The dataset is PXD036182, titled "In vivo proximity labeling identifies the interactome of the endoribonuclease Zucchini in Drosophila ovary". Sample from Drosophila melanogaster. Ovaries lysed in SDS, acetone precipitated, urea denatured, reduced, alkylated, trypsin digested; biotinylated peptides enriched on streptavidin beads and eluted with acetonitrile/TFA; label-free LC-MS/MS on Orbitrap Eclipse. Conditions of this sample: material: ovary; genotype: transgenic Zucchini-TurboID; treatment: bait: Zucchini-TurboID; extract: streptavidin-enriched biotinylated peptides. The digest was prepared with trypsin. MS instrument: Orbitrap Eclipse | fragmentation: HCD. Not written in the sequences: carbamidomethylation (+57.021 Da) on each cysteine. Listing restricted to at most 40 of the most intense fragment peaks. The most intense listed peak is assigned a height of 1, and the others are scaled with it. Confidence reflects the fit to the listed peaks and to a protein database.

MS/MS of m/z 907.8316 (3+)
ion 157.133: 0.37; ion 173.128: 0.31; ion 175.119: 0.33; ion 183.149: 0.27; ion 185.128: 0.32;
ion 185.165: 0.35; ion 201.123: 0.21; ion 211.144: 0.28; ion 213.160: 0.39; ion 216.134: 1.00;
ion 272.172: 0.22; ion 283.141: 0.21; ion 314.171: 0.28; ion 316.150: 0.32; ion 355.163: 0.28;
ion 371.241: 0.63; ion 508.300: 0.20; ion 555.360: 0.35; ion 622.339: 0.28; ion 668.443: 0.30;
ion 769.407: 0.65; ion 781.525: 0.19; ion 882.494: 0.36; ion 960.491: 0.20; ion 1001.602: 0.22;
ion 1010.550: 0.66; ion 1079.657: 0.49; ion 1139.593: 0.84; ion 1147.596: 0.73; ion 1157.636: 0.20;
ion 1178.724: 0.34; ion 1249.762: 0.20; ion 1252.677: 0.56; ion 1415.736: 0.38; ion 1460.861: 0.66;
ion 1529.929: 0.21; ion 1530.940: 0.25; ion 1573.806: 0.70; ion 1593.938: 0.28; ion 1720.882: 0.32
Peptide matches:
1. VLSKPLYSLFGTYLEQLFNHPVR	confident
Modifications: none | Elemental formula: C130H197N31O33 | Calculated monoisotopic mass: 2720.4690 Da | Explained intensity: 63% | Protein match: Uncharacterized protein, isoform C (anon-WO0118547.268, A0A0S0WGR0) | Position in protein: 66-88 | Organism: Drosophila melanogaster | Observed mass: 2720.473 Da | Specificity: one end was not made by the enzyme | Order not fixed by the main ion series: V1-L2, S3-K4, P5-L9, G11-T12, P21-V22
Fragment matches: 216.134: int(SK) | 1139.593: y(9) | 1147.596: y(19)^2 | 1573.806: y(13) | 1010.550: y(8) | 769.407: y(6) | 371.241: y(3) | 1252.677: y(10) | 213.160: b(2) | 1415.736: y(11) | 882.494: y(7) | 185.165: a(2) | 175.119: y(1) | 1720.882: y(14) | 173.128: int(LS-CO) | 622.339: y(5) | 211.144: int(PL) | 183.149: int(PL-CO) | 1001.602: b(9) | 201.123: int(LS) | 508.300: y(4)